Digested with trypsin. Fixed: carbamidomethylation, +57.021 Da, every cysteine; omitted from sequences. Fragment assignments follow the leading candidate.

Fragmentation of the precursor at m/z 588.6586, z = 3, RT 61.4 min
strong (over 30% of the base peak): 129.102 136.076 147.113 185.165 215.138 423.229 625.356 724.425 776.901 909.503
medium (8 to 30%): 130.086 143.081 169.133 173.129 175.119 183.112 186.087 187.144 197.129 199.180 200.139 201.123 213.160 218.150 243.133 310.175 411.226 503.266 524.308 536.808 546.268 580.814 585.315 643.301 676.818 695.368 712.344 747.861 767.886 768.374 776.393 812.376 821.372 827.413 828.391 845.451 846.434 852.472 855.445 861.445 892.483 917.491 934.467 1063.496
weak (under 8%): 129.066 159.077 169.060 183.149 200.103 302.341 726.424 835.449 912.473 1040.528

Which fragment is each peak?
y1 147.11; y2 310.18; y3 411.23; y4 524.31; y5 625.36; y6 724.43; y7 852.47; y8 909.50; y13++ 712.34; y14++ 776.39; b2 213.16; b7 726.42; b8 855.45; b9 912.47; b10 1040.53; y1-H2O 129.10; y1-NH3 130.09; y7-NH3 835.45; y8-NH3 892.48; y14-NH3++ 767.89; a2 185.17; internal-VT-CO 173.13; internal-VT-H2O 183.11; internal-GQ 186.09; internal-TL-CO 187.14; internal-TL-H2O 197.13; internal-VT 201.12; internal-TL 215.14; imm(Y) 136.08

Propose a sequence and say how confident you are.
VLKVNDGEGQVTLTYK
How sure: secure